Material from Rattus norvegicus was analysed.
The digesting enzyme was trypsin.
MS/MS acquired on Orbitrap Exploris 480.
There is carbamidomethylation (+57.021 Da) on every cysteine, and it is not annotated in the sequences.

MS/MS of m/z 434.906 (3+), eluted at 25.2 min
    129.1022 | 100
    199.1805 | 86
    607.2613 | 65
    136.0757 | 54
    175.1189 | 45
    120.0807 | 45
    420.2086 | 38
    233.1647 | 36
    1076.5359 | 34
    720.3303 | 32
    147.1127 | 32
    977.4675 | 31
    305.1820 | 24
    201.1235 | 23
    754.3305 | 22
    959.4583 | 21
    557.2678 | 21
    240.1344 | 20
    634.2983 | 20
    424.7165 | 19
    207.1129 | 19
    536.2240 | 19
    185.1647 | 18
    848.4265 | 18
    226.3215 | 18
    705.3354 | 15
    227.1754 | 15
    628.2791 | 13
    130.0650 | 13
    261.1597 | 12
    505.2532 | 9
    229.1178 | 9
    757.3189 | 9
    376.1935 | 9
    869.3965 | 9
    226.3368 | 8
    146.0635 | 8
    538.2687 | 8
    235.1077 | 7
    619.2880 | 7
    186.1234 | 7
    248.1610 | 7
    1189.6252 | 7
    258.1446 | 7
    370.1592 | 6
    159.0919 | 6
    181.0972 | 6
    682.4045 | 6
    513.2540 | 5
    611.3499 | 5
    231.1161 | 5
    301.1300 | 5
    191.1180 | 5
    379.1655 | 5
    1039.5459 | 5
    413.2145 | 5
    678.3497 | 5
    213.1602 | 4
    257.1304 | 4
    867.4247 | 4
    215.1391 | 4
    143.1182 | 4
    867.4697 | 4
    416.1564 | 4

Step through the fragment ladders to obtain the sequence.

The uncharged mass of the precursor at m/z 434.906 (3+) is 1301.696 Da.

y series, C-terminal end first, starting from the mass of water plus a proton (19.018):
y1 147.1127: +128.0949 = K
y2 248.1610: +101.0483 = T
y3 305.1820: +57.0210 = G
y4 420.2086: +115.0266 = a gap consistent with D
y5 557.2678: +137.0592 = H
y6 720.3303: +163.0625 = Y
y7 848.4265: +128.0962 = K
y8 977.4675: +129.0410 = E
y9 1076.5359: +99.0684 = V
y10 1189.6252: +113.0893 = L/I
Whole peptide (MH+) minus the last y ion: 113.08 = L/I

What the steps support is LLVEKYH[115.0266 Da]GTK; they leave the rest open. Any L could be I.

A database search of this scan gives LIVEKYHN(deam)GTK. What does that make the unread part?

N(deam) accounts for the 115.0266 gap (calc. 115.027).
Total: 1301.698 Da calculated, 1301.696 Da from the precursor.

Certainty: almost certain, 99%
Assignments:
- 129.1022: y_1-18
- 136.0757: Y immonium
- 147.1127: y_1
- 199.1805: a_2
- 227.1754: b_2
- 248.1610: y_2
- 305.1820: y_3
- 416.1564: internal YHN(deam)
- 420.2086: y_4
- 424.7165: y_7^2
- 557.2678: y_5
- 720.3303: y_6
- 848.4265: y_7
- 959.4583: y_8-18
- 977.4675: y_8
- 1076.5359: y_9
- 1189.6252: y_10